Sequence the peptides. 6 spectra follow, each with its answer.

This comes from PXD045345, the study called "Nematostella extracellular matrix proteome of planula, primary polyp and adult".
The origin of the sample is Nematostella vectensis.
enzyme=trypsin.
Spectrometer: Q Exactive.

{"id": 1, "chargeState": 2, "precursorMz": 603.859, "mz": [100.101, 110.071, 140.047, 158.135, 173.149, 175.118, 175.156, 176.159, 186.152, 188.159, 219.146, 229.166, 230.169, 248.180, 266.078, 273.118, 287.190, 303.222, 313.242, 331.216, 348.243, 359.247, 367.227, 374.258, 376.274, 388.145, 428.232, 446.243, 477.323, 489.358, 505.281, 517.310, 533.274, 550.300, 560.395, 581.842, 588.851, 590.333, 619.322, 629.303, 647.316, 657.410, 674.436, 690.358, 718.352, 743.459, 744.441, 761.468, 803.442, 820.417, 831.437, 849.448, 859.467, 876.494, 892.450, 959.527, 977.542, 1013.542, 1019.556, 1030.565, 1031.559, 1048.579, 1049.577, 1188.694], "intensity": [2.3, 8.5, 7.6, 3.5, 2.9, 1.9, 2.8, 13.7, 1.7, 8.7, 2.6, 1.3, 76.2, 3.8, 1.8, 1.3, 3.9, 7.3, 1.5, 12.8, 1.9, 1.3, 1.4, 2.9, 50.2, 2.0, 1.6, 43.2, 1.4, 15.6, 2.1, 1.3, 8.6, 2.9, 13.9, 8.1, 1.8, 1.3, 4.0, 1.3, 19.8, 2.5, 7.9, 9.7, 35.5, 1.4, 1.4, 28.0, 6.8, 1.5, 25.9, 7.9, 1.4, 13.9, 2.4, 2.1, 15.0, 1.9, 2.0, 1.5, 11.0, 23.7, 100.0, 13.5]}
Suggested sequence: [+229.1629]-TDSNAIK[+229.1629]
Probability: 0.99
Annotation:
cleaved tag: 230.169
SNA internal: 273.118
a1: 303.222
b1: 331.216
y1-NH3: 359.247
y1: 376.274
DSNA internal: 388.145
b2-H2O: 428.232
b2: 446.243
y2: 489.358
a3: 505.281
b3: 533.274
y3: 560.395
a4: 619.322
b4-H2O: 629.303
b4: 647.316
y4-NH3: 657.410
y4: 674.436
a5: 690.358
b5: 718.352
y5-H2O: 743.459
y5-NH3: 744.441
y5: 761.468
a6: 803.442
b6: 831.437
y6-NH3: 859.467
y6: 876.494

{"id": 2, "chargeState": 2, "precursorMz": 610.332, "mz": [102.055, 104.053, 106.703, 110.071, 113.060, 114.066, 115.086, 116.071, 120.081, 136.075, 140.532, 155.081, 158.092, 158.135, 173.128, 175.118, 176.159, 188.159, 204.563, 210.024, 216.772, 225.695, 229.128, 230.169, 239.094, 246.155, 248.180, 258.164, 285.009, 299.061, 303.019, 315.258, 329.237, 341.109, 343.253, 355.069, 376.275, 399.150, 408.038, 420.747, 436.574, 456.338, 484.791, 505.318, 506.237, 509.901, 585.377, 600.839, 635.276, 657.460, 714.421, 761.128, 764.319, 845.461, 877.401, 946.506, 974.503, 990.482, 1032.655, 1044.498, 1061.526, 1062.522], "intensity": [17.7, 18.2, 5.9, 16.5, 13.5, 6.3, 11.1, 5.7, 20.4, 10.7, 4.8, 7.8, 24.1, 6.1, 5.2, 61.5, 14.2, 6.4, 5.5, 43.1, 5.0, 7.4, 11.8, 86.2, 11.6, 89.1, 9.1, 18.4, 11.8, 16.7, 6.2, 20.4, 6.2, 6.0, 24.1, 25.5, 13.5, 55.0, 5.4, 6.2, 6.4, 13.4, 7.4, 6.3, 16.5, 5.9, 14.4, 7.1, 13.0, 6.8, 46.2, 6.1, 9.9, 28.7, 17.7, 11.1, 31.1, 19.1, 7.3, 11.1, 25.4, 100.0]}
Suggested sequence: [+229.1629]-LLEEMEAR
Probability: 0.99
Annotation:
immonium E: 102.055
immonium M: 104.053
y1-NH3: 158.092
y1: 175.118
y2-NH3: 229.128
cleaved tag: 230.169
y2: 246.155
a1: 315.258
b1: 343.253
b2: 456.338
y4: 506.237
b3: 585.377
y5: 635.276
b4: 714.421
y6: 764.319
b5: 845.461
y7: 877.401
a6: 946.506
b6: 974.503

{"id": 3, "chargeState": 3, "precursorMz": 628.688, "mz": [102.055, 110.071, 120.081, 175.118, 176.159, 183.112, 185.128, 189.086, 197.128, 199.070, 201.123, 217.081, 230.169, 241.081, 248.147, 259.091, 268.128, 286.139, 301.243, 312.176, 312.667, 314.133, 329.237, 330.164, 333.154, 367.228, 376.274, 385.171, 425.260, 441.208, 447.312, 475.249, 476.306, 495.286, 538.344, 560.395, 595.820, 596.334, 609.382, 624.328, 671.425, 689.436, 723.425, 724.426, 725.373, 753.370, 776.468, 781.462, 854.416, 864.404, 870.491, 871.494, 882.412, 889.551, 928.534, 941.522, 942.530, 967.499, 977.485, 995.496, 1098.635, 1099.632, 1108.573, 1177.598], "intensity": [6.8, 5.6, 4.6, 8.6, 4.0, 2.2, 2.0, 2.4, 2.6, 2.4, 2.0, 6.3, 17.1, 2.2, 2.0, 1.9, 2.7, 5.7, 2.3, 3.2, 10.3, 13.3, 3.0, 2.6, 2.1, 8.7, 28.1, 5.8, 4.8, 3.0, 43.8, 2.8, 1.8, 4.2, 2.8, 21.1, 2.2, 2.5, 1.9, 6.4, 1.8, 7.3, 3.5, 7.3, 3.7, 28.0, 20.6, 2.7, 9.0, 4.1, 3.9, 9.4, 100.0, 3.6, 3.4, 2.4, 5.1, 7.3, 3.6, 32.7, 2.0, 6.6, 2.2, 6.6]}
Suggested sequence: [+229.1629]-HQEEELLSELAK[+229.1629]
Probability: 0.99
Annotation:
immonium E: 102.055
immonium H: 110.071
LS-H2O internal: 183.112
LA internal: 185.128
SE-CO internal: 189.086
SE-H2O internal: 199.070
LS internal: 201.123
SE internal: 217.081
cleaved tag: 230.169
EE-H2O internal: 241.081
b2 2+: 248.147
EE internal: 259.091
b3 2+: 312.667
LSE internal: 330.164
b1: 367.228
y1: 376.274
y2: 447.312
b2: 495.286
y3: 560.395
a3: 596.334
b3: 624.328
y4-H2O: 671.425
y4: 689.436
a4: 725.373
b4: 753.370
y5: 776.468
a5: 854.416
b5-H2O: 864.404
b5: 882.412
y6: 889.551
precursor 2+: 942.530
a6: 967.499
b6-H2O: 977.485
b6: 995.496
b7: 1108.573
b8-H2O: 1177.598

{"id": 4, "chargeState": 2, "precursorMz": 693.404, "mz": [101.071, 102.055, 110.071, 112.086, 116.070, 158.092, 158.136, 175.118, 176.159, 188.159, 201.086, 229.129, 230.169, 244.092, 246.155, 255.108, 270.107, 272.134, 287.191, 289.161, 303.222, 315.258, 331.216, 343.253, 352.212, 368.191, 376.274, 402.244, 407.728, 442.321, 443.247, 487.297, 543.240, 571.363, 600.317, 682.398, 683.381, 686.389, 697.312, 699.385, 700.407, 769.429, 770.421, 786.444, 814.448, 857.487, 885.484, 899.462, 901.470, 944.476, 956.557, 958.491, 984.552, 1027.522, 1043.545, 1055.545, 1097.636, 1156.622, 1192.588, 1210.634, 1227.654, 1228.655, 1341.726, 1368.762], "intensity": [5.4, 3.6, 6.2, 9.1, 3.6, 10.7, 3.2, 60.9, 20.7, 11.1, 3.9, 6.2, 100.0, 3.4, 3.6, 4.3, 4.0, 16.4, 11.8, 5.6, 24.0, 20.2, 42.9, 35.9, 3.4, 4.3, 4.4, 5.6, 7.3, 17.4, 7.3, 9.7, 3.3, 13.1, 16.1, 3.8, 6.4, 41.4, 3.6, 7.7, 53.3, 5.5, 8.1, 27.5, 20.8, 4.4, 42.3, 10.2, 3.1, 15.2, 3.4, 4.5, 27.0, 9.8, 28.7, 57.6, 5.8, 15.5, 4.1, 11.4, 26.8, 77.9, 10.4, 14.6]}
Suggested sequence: [+229.1629]-LVEDQAVINR
Probability: 0.99
Annotation:
immonium Q: 101.071
immonium E: 102.055
immonium R-NH3: 112.086
y1-NH3: 158.092
y1: 175.118
cleaved tag: 230.169
DQ internal: 244.092
y2-NH3: 272.134
y2: 289.161
a1: 315.258
b1: 343.253
y3: 402.244
b2: 442.321
b3: 571.363
y6-NH3: 683.381
b4: 686.389
y6: 700.407
b5: 814.448
a6: 857.487
b6: 885.484
y8: 944.476
a7: 956.557
b7: 984.552
y9: 1043.545
b8: 1097.636

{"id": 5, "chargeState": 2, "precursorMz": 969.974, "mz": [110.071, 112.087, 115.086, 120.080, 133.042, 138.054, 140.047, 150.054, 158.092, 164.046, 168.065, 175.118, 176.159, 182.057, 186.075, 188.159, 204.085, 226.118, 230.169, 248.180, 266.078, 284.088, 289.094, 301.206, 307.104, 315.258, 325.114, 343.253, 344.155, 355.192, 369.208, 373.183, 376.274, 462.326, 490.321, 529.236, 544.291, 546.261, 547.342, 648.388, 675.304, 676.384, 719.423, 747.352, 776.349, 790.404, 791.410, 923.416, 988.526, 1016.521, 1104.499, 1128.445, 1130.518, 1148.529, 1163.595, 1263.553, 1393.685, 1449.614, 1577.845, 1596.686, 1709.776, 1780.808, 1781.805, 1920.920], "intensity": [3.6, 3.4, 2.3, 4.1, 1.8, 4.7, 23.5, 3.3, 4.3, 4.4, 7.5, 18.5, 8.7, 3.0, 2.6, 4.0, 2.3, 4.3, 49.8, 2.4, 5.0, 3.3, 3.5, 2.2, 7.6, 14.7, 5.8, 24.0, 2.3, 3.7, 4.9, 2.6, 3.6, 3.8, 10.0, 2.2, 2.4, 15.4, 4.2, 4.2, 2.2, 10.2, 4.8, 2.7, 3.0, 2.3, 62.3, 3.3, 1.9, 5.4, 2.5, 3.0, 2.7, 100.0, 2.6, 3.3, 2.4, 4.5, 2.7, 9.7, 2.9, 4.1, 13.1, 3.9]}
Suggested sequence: [+229.1629]-LFGEDPQFTEGQGER
Probability: 0.99
Annotation:
immonium R-NH3: 112.087
immonium F: 120.080
y1-NH3: 158.092
y1: 175.118
PQ internal: 226.118
cleaved tag: 230.169
a1: 315.258
b1: 343.253
y3-NH3: 344.155
PQF internal: 373.183
a2: 462.326
b2: 490.321
y5-NH3: 529.236
y5: 546.261
b3: 547.342
a4: 648.388
y6: 675.304
b4: 676.384
y7: 776.349
b5: 791.410
y8: 923.416
a7: 988.526
b7: 1016.521
y10-H2O: 1130.518
y10: 1148.529
b8: 1163.595
y11: 1263.553
b10: 1393.685
y13: 1449.614
y14: 1596.686

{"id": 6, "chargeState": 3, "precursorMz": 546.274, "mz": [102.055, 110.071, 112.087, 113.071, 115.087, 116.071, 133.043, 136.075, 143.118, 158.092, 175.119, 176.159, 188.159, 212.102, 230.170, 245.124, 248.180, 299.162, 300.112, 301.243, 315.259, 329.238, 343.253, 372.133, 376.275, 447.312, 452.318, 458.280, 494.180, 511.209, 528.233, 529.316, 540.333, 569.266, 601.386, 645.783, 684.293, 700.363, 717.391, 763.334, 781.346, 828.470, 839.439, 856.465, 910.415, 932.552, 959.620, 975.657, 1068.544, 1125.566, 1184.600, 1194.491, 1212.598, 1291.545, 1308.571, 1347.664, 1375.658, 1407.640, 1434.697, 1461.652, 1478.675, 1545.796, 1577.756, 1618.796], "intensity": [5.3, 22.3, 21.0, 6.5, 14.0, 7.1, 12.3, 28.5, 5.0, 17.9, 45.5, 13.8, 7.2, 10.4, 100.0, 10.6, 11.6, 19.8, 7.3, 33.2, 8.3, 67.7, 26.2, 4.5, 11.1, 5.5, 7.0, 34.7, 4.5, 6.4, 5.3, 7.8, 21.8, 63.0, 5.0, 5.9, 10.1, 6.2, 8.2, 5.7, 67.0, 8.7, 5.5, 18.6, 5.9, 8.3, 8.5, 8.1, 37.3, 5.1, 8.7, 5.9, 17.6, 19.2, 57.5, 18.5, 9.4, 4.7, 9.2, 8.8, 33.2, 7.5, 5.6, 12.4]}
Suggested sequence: [+229.1629]-VPNC[+57.0215]RPDGSYSR
Probability: 0.99
Annotation:
immonium R-NH3: 112.087
immonium C(cam): 133.043
immonium Y: 136.075
y1-NH3: 158.092
y1: 175.119
PN internal: 212.102
cleaved tag: 230.170
y2-NH3: 245.124
a1: 301.243
b1: 329.238
PNC[+57.0215] internal: 372.133
PNC[+57.0215]R internal: 528.233
b3: 540.333
y5: 569.266
y11-H2O 2+: 645.783
y6: 684.293
b4: 700.363
y7-H2O: 763.334
y7: 781.346
a5: 828.470
b5-NH3: 839.439
b5: 856.465
b7: 1068.544
b8: 1125.566
a9: 1184.600
y10-NH3: 1194.491
b9: 1212.598
y11-NH3: 1291.545
y11: 1308.571
a10: 1347.664
b10: 1375.658